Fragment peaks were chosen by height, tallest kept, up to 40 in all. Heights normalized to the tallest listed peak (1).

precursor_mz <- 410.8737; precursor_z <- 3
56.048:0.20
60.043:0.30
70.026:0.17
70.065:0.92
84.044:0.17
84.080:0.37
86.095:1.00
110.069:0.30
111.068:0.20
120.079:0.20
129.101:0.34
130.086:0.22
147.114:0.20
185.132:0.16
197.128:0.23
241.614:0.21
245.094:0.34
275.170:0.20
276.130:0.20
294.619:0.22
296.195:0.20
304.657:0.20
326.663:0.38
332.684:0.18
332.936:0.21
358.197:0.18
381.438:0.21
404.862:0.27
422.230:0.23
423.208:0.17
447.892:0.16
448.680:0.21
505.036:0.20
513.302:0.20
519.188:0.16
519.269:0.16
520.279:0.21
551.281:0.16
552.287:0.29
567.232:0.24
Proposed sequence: (+26.02)-SMHQGIEFQK (75%)
Measured neutral mass: 1229.599 Da
Fragment matches: {"86.095": "imm L/I", "84.080": "imm K-NH3", "129.101": "y1-H2O", "245.094": "b2", "110.069": "imm H", "60.043": "imm S", "404.862": "prec-H2O+++", "567.232": "b5", "130.086": "y1-NH3", "120.079": "imm F", "275.170": "y2", "147.114": "y1", "332.684": "y5++", "84.044": "imm E-H2O", "551.281": "y4"}

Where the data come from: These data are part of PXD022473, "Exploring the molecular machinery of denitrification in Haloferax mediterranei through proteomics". Sample organism: Haloferax mediterranei ATCC 33500. Sample details: strain: R-4 (ATCC 33500); material: membrane fraction (detergent micelles); genotype: wild type; treatment: anaerobic with 50 mM nitrate (denitrifying); time: 6 days anaerobic incubation; medium: 20% salt water with 0.5% yeast extract; extract: Triton X-100 solubilised membrane proteins; method: reversed-phase peptide LC, positive ESI QTOF, Auto MS/MS. Proteolysis: trypsin. The spectra were recorded with CID fragmentation.